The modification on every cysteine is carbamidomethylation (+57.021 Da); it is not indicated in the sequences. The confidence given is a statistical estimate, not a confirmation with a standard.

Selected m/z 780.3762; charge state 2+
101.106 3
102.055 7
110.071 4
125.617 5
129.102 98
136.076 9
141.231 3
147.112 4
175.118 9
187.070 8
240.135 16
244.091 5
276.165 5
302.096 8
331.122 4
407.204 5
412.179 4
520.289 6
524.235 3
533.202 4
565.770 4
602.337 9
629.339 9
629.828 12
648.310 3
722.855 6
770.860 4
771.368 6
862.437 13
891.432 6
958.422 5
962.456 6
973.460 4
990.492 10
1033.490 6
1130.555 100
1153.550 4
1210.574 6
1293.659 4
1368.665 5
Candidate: DGEKPAASSDQWLR
ID confidence: 0.99
Competing matches: none
Mods: none
Chemical formula: C66H102N20O24
Calculated monoisotopic mass: 1558.7376 Da
Explained intensity: 51%
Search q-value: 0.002
Fragment matches:
101.106 3 K immonium
102.055 7 E immonium
110.071 4 n/a
125.617 5 n/a
129.102 98 n/a
136.076 9 n/a
141.231 3 n/a
147.112 4 n/a
175.118 9 y1
187.070 8 int. GE
240.135 16 int. PAA
244.091 5 int. DQ
276.165 5 n/a
302.096 8 b3
331.122 4 int. SDQ
407.204 5 n/a
412.179 4 b4-H2O
520.289 6 n/a
524.235 3 n/a
533.202 4 n/a
565.770 4 y10 2+
602.337 9 y4
629.339 9 n/a
629.828 12 y11 2+
648.310 3 n/a
722.855 6 y13 2+
770.860 4 n/a
771.368 6 prec-H2O 2+
862.437 13 n/a
891.432 6 y7
958.422 5 b10
962.456 6 y8
973.460 4 n/a
990.492 10 n/a
1033.490 6 y9
1130.555 100 y10
1153.550 4 n/a
1210.574 6 n/a
1293.659 4 n/a
1368.665 5 n/a

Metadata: The sample analysed here came from Marchantia polymorpha. Conditions of this sample: run type: fraction series; material: thallus with rhizoids; pooled conditions: Tak-1, Tak-2, Mpfer-1, Mpmri-1; extract: strong cation exchange fractionation; fraction: SCX fraction 6. For digestion, trypsin was used. Fragmentation: HCD; instrument: Q Exactive Plus.